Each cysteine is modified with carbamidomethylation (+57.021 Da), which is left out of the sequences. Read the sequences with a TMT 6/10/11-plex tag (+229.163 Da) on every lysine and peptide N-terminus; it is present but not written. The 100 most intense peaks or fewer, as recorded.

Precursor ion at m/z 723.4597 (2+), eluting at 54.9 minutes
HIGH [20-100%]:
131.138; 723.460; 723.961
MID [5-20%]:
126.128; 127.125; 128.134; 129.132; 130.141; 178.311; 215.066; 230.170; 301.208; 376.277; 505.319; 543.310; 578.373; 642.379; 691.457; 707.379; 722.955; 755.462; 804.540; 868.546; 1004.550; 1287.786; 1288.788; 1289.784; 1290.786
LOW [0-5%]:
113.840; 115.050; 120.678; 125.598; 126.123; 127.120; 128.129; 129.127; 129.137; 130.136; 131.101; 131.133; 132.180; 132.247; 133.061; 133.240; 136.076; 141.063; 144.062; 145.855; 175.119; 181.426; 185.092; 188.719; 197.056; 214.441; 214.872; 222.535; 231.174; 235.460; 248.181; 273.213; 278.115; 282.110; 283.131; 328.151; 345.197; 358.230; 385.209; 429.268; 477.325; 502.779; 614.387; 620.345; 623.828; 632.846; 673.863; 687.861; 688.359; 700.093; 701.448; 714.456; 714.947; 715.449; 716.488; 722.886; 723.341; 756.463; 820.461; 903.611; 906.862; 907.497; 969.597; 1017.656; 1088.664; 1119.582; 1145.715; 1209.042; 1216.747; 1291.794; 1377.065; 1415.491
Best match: AGANVILTTK
Assignment confidence: 99%
Precursor mass error: +2.0 ppm
Explained intensity: 67%
Bonds covered: 9 of 9
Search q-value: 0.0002
Residues the ladder does not order: none
Assignments:
ion	m/z
precursor²⁺	723.460
precursor²⁺ M+1	723.961
reporter	131.138
cleaved tag	230.170
reporter	130.141
reporter	129.132
reporter	126.128
reporter	127.125
reporter	128.134
b5	642.379
y1	376.277
b6	755.462
y4	691.457
y3	578.373
b4	543.310
y5	804.540
b7	868.546
b1	301.208
y2	477.325
precursor-NH3²⁺	714.947
y9	1145.715
a1	273.213
b6 M+1	756.463
b8	969.597
a5	614.387
precursor-H2O²⁺	714.456
cleaved tag M+1	231.174
b2	358.230
y6	903.611
precursor-NH3²⁺ M+1	715.449
reporter	129.137
y7	1017.656
reporter	131.133
reporter	130.136
reporter	128.129
reporter	126.123
b3	429.268
reporter	127.120
reporter	129.127

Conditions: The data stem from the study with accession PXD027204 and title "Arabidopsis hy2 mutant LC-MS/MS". The analysed material came from Arabidopsis thaliana. Sample conditions: strain: Col-4; material: seedlings; genotype: wild type; medium: half-strength Murashige and Skoog, 1% sucrose, agar; fraction: 5. Digest: trypsin. Mass spectrometer: Orbitrap Fusion Lumos. Fragmentation method: HCD.